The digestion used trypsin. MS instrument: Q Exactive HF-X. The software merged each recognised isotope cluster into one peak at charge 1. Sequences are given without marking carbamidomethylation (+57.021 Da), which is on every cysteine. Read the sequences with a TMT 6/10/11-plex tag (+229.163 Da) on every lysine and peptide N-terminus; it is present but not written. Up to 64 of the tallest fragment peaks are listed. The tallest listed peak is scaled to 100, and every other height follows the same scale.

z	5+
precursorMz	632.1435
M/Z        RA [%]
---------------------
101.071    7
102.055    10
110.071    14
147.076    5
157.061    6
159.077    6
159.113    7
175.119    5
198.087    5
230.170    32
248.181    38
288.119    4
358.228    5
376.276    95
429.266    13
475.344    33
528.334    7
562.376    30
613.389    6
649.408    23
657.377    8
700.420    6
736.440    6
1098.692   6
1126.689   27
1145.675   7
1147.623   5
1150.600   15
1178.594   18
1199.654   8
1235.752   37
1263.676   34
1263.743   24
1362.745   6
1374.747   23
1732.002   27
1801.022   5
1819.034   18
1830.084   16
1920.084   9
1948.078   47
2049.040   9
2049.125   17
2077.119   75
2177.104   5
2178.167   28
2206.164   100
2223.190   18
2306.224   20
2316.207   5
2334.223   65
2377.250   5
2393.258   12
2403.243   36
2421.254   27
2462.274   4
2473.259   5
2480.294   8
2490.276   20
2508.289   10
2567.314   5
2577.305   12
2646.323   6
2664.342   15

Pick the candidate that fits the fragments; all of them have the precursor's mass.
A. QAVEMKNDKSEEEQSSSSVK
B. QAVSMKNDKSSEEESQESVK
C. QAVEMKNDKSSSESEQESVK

Best fit: A

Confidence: 99%
Peak annotations: 376.276 [y1+]; 475.344 [y2+]; 562.376 [y3+]; 649.408 [y4+]; 736.440 [y5+]; 358.228 [b1+]; 429.266 [b2+]; 528.334 [b3+]; 657.377 [b4+]; 1145.675 [b6+]; 1374.747 [b8+]; 1732.002 [b9+]; 1819.034 [b10+]; 1948.078 [b11+]; 2077.119 [b12+]; 2206.164 [b13+]; 2334.223 [b14+]; 2421.254 [b15+]; 2508.289 [b16+]; 1801.022 [b10-H2O+]; 2316.207 [b14-H2O+]; 2403.243 [b15-H2O+]; 2490.276 [b16-H2O+]; 2577.305 [b17-H2O+]; 2664.342 [b18-H2O+]; 1920.084 [a11+]; 2049.125 [a12+]; 2178.167 [a13+]; 2306.224 [a14+]; 2393.258 [a15+]; 2480.294 [a16+]; 101.071 [immonium Q]; 102.055 [immonium E]; 230.170 [whole tag]